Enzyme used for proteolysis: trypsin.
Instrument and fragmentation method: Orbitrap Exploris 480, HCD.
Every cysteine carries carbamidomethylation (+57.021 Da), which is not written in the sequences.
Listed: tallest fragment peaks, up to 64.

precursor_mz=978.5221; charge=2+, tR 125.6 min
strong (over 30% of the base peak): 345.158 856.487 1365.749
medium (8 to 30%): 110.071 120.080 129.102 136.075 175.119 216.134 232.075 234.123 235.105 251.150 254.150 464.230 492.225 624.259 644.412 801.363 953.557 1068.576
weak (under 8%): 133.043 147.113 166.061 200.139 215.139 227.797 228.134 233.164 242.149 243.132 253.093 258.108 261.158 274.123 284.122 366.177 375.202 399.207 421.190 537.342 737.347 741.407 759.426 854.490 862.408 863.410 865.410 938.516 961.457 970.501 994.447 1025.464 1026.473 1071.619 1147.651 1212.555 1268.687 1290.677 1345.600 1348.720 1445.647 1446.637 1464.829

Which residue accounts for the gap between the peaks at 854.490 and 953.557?
Peak-to-peak difference 99.067; matches valine (V), residue mass 99.068.

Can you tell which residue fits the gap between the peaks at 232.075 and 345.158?
Delta = 113.083; match: leucine or isoleucine (L/I) (residue mass 113.084).

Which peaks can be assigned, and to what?
1365.75 y12, 345.16 b3, 232.08 b2, 120.08 immonium F, 175.12 y1, 492.23 b4, 953.56 y8, 464.23 a4, 1068.58 y9, 421.19 internal CLF, 1464.83 y13, 741.41 y6, 133.04 immonium C(cam), 854.49 y7, 1348.72 y12-NH3, 1268.69 y11

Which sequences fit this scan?
ACLFVPSIDVLNQNPLR - 0.99